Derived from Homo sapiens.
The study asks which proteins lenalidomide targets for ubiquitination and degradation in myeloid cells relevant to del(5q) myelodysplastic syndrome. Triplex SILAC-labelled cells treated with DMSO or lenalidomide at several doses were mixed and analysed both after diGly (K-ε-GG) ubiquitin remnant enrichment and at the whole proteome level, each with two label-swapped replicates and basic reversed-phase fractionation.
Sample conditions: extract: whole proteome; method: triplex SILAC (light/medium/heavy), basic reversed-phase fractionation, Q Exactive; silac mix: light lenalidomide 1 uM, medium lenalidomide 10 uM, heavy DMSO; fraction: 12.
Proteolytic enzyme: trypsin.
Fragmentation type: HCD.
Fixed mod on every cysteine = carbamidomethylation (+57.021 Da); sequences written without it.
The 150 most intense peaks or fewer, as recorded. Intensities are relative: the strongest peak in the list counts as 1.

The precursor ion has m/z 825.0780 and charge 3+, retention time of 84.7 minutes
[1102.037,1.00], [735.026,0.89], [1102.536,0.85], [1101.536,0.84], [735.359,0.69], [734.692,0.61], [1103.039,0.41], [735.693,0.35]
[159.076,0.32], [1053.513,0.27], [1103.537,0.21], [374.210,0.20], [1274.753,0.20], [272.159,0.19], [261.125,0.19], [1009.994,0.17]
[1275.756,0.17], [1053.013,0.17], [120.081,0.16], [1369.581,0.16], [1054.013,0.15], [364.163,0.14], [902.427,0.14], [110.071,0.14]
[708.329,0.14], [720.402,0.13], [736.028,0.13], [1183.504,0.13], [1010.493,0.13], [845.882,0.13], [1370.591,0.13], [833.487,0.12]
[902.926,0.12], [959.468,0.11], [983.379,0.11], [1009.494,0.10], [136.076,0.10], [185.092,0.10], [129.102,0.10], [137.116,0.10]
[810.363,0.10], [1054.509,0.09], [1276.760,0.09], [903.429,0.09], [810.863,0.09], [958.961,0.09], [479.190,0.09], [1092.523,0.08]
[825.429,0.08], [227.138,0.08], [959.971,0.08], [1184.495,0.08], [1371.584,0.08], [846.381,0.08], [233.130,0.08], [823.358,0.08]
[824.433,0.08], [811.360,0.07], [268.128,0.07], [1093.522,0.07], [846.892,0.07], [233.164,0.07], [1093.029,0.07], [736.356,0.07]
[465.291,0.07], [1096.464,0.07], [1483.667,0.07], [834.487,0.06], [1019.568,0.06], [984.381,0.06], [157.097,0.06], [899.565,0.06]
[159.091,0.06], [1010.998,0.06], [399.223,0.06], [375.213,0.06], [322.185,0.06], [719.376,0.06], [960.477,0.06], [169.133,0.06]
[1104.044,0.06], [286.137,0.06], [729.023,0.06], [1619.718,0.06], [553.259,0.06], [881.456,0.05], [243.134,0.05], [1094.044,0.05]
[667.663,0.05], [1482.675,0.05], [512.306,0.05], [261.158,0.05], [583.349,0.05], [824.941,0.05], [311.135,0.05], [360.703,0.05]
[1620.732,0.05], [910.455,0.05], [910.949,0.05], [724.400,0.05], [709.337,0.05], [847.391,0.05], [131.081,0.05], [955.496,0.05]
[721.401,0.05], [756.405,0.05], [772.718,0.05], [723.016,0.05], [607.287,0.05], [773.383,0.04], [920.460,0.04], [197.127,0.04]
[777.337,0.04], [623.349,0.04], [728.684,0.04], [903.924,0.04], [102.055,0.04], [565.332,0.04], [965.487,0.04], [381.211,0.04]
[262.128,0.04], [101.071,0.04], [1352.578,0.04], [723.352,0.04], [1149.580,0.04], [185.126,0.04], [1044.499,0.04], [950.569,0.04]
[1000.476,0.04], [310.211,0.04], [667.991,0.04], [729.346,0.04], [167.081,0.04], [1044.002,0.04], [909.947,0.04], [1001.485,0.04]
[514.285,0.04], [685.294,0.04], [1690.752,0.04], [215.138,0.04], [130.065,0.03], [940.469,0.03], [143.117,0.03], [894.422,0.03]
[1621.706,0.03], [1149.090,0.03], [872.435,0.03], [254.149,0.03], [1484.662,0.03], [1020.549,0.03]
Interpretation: TGLPSTLLAHIWSLCDTKDCGK
Posterior probability: 0.99
Alternatives: nothing close
Elemental formula: C107H173N29O34S2
Intensity explained: 68%
Bond coverage: 18 of 21
From protein: Epidermal growth factor receptor substrate 15 (EPS15, P42566)
Species: Homo sapiens
Neutral mass: 2472.212 Da
Residues whose order the peaks leave open: T1-G2, C20-K22
Annotation:
1102.037,y19(2+) isotope
735.026,y19(3+) isotope
1102.536,y19(2+) 2nd isotope
1101.536,y19(2+)
735.359,y19(3+) 2nd isotope
734.692,y19(3+)
1103.039,y19(2+) 3rd isotope
735.693,y19(3+) 3rd isotope
159.076,b2
1053.513,y18(2+) isotope
272.159,b3
1009.994,y17(2+) isotope
1053.013,y18(2+)
1369.581,y11
1054.013,y18(2+) 2nd isotope
364.163,y3
902.427,y15(2+)
110.071,imm H
708.329,y6
1183.504,y10
1010.493,y17(2+) 2nd isotope
845.882,y14(2+)
1370.591,y11 isotope
902.926,y15(2+) isotope
959.468,y16(2+) isotope
983.379,y8
1009.494,y17(2+)
129.102,y1-H2O
810.363,y13(2+)
1054.509,y18(2+) 3rd isotope
903.429,y15(2+) 2nd isotope
810.863,y13(2+) isotope
958.961,y16(2+)
479.190,y4
1092.523,y19-H2O(2+)
959.971,y16(2+) 2nd isotope
1371.584,y11 2nd isotope
846.381,y14(2+) isotope
823.358,y7
811.360,y13(2+) 2nd isotope
268.128,internal-PST-H2O
1093.522,y19-H2O(2+) 2nd isotope
1093.029,y19-H2O(2+) isotope
1096.464,y9
1483.667,y12 isotope
984.381,y8 isotope
159.091,imm W
1010.998,y17(2+) 3rd isotope
399.223,internal-LPST
322.185,internal-LAH
960.477,y16(2+) 3rd isotope
286.137,internal-PST
1619.718,y13
1482.675,y12
512.306,internal-PSTLL
1620.732,y13 isotope
709.337,y6 isotope
131.081,a2
607.287,y5
903.924,y15(2+) 3rd isotope
1044.499,y18-H2O(2+) isotope
1000.476,y17-H2O(2+)
1044.002,y18-H2O(2+)
685.294,y11(2+)
1690.752,y14
254.149,b3-H2O
1484.662,y12 2nd isotope